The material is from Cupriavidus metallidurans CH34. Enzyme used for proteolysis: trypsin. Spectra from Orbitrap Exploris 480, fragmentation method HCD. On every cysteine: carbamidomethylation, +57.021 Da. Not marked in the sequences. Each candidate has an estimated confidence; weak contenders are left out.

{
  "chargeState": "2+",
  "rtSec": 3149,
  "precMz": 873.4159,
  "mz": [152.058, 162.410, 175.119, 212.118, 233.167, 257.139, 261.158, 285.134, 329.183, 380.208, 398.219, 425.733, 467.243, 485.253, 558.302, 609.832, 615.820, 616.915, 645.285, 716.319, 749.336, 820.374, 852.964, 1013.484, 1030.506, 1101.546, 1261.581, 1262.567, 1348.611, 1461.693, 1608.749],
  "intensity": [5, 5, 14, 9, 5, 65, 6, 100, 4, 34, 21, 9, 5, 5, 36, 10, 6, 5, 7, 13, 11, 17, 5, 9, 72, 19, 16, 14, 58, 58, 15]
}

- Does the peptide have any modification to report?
  None.

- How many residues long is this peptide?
  The peptide is 17 residues long.

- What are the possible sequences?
  - HFISCAPIAGSGGGMQR [0.99]

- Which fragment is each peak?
  y1 (175.12); y8 (749.34); y9 (820.37); y11 (1030.51); y12 (1101.55); y13 (1261.58); y14 (1348.61); y15 (1461.69); y16 (1608.75); b2 (285.13); b3 (398.22); b4 (485.25); b5 (645.29); b6 (716.32); y11-17 (1013.48); b3-18 (380.21); b4-18 (467.24); a2 (257.14); internal-FI (261.16); internal-IAGS (329.18)

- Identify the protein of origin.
  Peptidase required for the maturation and secretion of the antibiotic peptide MccB17 (pmbA, Q1LK79), residues 188 to 204.

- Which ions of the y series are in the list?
  y1, y8, y9, y11, y12, y13, y14, y15 and y16.